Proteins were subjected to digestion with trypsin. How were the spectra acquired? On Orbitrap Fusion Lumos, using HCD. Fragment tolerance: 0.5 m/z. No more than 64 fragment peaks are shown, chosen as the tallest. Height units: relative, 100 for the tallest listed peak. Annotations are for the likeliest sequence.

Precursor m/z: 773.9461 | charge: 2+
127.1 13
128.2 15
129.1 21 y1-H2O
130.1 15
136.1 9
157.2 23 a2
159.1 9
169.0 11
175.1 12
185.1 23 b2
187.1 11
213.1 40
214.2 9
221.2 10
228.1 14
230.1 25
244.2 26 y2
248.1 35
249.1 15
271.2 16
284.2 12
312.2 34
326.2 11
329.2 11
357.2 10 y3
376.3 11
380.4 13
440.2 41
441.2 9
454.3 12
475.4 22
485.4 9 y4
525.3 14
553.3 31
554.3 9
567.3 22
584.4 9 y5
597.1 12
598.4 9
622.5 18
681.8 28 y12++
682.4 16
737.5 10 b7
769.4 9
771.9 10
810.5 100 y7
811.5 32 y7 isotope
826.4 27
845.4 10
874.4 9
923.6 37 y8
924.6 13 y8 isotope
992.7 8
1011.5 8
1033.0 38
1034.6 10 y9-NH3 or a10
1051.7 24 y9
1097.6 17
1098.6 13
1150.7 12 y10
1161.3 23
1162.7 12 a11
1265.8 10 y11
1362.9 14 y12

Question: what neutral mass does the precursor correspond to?
1545.878 Da, found by subtracting 1.00728 from the m/z and multiplying the difference by 2.

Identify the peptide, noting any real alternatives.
{"AIPDVQLPEVQLPK": "99%"}

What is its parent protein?
Periaxin (Prx, O55103), residues 460 to 473.

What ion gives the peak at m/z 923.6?
The m/z 923.6 peak is y8, meaning the last 8 residues (LPEVQLPK), charge 1+.

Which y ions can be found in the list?
y2, y3, y4, y5, y7, y8, y9, y10, y11 and y12.